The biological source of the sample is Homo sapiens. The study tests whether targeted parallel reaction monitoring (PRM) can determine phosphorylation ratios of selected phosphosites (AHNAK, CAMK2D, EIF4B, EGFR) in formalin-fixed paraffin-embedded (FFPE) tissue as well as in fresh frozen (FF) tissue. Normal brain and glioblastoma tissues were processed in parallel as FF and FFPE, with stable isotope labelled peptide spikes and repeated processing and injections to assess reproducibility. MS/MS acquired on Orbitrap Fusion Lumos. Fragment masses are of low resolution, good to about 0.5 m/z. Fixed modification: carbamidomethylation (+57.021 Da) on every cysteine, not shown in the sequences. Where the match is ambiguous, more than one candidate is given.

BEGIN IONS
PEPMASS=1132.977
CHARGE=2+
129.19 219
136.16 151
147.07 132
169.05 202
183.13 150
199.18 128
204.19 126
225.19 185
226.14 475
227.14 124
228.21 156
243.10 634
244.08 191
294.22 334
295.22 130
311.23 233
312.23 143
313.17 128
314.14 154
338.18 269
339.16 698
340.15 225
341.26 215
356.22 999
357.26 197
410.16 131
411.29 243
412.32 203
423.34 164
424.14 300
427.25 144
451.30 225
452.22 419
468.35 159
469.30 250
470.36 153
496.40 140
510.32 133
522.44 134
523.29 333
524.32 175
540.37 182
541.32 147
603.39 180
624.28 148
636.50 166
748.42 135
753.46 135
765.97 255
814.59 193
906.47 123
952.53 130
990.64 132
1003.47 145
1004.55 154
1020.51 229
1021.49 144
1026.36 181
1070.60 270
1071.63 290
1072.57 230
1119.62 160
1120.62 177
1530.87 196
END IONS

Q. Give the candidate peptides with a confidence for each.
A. QNLLAPQNAVS[+79.9663]S[+79.9663]EETNDFK
P(correct): 95%

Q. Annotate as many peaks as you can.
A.
129.19 → y1-H2O
147.07 → y1
225.19 → b2-H2O
226.14 → b2-NH3
243.10 → b2
294.22 → y2
338.18 → b3-H2O
339.16 → b3-NH3
356.22 → b3
357.26 → b3+i
451.30 → b4-H2O
452.22 → b4-NH3
469.30 → b4
523.29 → y4
540.37 → b5
624.28 → y5
748.42 → b7-NH3
753.46 → y6
765.97 → y13-H3PO4(2+)
814.59 → y14-H3PO4(2+) or y13(2+)
906.47 → y16-H3PO4(2+)

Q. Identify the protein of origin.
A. Osteopontin (SPP1, P10451), residues 52 to 70.

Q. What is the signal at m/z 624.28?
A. Ion: y5. m/z: 624.28. Corresponds to the last 5 residues (TNDFK), charge 1+.

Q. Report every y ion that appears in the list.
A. y1, y2, y4, y5 and y6.